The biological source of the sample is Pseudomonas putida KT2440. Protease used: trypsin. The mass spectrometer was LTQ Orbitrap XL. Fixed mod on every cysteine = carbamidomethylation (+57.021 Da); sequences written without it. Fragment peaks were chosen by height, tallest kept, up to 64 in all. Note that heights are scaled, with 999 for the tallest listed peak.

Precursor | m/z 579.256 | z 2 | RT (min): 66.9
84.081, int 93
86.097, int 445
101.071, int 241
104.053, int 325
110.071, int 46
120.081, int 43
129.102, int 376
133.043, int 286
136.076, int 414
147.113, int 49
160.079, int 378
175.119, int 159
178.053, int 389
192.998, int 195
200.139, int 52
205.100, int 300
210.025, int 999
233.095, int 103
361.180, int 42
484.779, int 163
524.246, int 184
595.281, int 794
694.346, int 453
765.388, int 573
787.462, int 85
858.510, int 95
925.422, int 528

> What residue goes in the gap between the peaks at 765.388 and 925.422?
The gap equals 160.034 and corresponds to cysteine (C) with carbamidomethylation, which has a residue mass of 160.031.

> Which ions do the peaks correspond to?
immonium M at 104.05, immonium C(cam) at 133.04, immonium Y at 136.08, y_1 at 175.12, a_2 at 205.10, b_2 at 233.10, y_3 at 361.18, y_4 at 524.25, y_5 at 595.28, y_6 at 694.35, y_7 at 765.39, y_8 at 925.42

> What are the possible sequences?
#1 MTCAVAYGER [almost certain, 99%]

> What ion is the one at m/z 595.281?
The peak at m/z 595.281 comes from y_5, that is, the last 5 residues (AYGER), charge 1+.

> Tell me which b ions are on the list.
b2.